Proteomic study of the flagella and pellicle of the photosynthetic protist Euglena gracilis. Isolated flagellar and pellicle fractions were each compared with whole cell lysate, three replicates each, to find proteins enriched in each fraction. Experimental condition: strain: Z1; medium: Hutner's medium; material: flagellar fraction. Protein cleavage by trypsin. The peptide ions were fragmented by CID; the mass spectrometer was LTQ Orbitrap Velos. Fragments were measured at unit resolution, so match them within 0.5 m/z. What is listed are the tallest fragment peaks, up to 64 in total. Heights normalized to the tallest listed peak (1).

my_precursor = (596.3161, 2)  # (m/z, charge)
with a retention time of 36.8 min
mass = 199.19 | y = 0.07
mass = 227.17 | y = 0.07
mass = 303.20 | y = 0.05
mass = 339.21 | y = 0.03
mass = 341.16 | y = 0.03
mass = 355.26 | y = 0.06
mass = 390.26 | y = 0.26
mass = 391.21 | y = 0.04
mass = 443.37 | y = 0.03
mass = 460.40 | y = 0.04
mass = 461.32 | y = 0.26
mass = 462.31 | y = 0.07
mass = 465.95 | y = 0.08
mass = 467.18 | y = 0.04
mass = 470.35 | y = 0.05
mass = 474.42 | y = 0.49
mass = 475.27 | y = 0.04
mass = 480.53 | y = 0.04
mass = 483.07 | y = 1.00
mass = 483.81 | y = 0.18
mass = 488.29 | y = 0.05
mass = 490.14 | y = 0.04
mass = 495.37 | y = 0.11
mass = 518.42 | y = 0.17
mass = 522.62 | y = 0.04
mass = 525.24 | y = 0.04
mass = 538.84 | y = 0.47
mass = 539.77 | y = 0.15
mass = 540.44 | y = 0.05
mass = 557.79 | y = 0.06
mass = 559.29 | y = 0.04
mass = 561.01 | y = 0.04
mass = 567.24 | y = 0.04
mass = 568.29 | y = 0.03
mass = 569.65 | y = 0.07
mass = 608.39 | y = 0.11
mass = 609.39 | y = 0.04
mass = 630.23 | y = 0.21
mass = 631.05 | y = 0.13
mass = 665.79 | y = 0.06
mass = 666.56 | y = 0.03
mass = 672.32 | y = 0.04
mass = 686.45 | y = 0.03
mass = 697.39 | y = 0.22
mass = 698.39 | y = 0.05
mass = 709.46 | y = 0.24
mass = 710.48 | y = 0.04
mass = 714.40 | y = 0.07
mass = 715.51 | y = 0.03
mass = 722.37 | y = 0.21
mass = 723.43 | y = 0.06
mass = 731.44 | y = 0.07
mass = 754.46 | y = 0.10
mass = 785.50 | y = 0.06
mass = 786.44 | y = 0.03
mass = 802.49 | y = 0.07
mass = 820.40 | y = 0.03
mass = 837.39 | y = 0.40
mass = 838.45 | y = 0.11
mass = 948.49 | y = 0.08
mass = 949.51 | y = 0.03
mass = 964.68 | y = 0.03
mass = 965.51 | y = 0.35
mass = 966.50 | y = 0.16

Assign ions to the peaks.
y2 at 303.20, y3 at 390.26, y4 at 461.32, y5 at 608.39, y6 at 722.37, y7 at 837.39, y8 at 965.51, y8^2 at 483.07, b2 at 227.17, b3 at 355.26, b4 at 470.35, b6 at 731.44, b7 at 802.49, y4-H2O at 443.37, y7-NH3 at 820.40, y8-NH3 at 948.49, y8-H2O^2 at 474.42, b5-NH3 at 567.24, b6-NH3 at 714.40, b7-NH3 at 785.50, a2 at 199.19, y3+i at 391.21, y4+i at 462.31, y5+i at 609.39, b6-NH3+i at 715.51, y6+i at 723.43, b7-NH3+i at 786.44, y7+i at 838.45, y8-NH3+i at 949.51, y8+i at 966.50

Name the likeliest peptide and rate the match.
#1 LLQDNFASQR (probable)